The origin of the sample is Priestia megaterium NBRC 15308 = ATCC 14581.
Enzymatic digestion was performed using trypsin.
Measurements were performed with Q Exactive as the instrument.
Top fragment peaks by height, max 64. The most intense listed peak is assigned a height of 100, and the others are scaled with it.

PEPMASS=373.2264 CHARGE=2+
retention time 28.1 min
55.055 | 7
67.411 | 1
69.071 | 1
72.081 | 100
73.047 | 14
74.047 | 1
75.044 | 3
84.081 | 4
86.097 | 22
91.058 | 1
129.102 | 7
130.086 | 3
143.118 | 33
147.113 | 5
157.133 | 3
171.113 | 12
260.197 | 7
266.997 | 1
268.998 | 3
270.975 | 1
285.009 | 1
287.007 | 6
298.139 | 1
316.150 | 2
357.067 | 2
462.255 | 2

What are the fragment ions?
147.113 (y1 +K), 260.197 (y2 +L), 462.255 (y4 +SD), 171.113 (b2 +VA), 129.102 (y1-H2O), 130.086 (y1-NH3), 143.118 (a2), 298.139 (int. ISD-H2O), 316.150 (int. ISD), 72.081 (immonium V), 84.081 (immonium K-NH3), 86.097 (immonium L/I)

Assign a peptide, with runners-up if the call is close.
VAISDLK [98%]